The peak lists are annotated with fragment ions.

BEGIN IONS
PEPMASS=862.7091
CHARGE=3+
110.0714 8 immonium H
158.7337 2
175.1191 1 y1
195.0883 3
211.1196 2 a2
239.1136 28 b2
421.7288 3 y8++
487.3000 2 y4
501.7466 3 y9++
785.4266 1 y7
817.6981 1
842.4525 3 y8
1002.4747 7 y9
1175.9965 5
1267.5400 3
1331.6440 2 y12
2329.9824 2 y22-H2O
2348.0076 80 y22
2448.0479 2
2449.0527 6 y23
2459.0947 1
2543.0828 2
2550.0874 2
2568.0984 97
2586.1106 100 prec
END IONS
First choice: HTPNTSDNEGSDTEVC(+57.02)GPNSPSKR (90%)
Modified residues: carbamidomethylation on C16
Formula: C101H160N34O44S
Calculated mass: 2585.1048 Da
Error: +0.2 ppm
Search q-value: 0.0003
Order not fixed by the main ion series: P3-D12, T13-V15, P18-S20, P21-K23

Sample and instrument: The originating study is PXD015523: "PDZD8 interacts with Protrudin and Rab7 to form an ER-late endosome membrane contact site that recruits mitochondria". Sample origin: Homo sapiens. Protease: trypsin. Spectra from Q Exactive Plus. Fragment m/z values are singly charged equivalents where a charge could be assigned, and as recorded otherwise.